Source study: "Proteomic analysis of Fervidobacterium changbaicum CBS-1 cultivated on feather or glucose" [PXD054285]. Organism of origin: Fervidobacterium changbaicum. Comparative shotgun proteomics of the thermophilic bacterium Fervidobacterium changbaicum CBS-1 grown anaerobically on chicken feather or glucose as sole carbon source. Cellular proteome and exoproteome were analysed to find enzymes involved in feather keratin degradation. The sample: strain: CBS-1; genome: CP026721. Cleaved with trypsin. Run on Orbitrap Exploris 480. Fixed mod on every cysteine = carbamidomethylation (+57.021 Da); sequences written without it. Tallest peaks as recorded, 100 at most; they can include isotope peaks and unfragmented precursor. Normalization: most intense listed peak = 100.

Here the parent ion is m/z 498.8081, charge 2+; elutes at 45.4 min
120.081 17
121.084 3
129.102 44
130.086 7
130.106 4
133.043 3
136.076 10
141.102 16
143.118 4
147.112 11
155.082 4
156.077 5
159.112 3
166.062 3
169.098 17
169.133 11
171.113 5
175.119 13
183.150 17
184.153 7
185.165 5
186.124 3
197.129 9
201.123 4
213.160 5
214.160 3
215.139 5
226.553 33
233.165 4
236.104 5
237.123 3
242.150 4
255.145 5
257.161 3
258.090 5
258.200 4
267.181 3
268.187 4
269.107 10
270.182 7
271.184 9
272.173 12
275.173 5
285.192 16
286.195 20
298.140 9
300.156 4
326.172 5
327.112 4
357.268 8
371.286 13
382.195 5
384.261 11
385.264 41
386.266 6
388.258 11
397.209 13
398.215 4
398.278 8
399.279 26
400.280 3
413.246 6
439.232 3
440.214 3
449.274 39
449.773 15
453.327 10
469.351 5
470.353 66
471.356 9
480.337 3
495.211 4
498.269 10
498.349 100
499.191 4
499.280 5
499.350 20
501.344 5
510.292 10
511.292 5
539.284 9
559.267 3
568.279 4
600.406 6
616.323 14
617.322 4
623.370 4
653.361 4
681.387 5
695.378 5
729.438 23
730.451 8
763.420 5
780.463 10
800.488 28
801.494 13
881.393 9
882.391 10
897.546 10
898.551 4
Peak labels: y1 at 147.112; y2 at 275.173; y3 at 388.258; y4 at 501.344; y5 at 600.406; y6 at 729.438; y7 at 800.488; y8 at 897.546; y8++ at 449.274; b2 at 197.129; b4 at 397.209; y1-H2O at 129.102; y1-NH3 at 130.086; y2-H2O at 257.161; a2 at 169.133; internal-PAE at 298.140; internal-AEV at 300.156; internal-PAEVI at 510.292; y1-H2O isotope at 130.106; b4 isotope at 398.215; y8++ isotope at 449.773; internal-PAEVI isotope at 511.292; y7 isotope at 801.494; y8 isotope at 898.551
Interpretation: VPAEVILQK
Match probability: 0.99
Monoisotopic mass: 995.6015 Da
Error: +0.1 ppm
Intensity explained: 28%
Backbone bonds with an ion: 8 of 8
From protein: Methionine synthase (CBS1_02335, A0AAE5X9Y9)
Residues: 700-708
Protein's organism: Fervidobacterium changbaicum
Measured neutral mass: 995.602 Da
Cleavage: one end was not made by the enzyme
Residues the ladder does not order: none